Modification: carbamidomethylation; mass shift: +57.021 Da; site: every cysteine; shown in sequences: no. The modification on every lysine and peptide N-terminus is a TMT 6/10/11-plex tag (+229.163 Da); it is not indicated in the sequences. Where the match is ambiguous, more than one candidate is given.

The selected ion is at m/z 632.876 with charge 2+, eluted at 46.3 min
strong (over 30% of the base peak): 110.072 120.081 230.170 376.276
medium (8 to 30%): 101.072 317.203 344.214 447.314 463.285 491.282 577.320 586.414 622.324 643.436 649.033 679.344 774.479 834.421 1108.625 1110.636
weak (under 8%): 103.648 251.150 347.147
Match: NFMGPLK
Match probability: 99%
Chemical formula: C53[13C]8H99N11[15N]2O13S | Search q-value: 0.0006 | Protein's organism: Danio rerio | Precursor neutral mass: 1263.737 Da
Fragment matches: 120.081 [immonium F], 230.170 [intact tag], 344.214 [b1], 376.276 [y1], 463.285 [a2], 491.282 [b2], 586.414 [y3], 622.324 [b3], 643.436 [y4], 679.344 [b4], 774.479 [y5]

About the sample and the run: organism=Danio rerio. The sample: material: liver; time: 21 days exposure. The enzyme used for digestion was trypsin. Instrument | Q Exactive.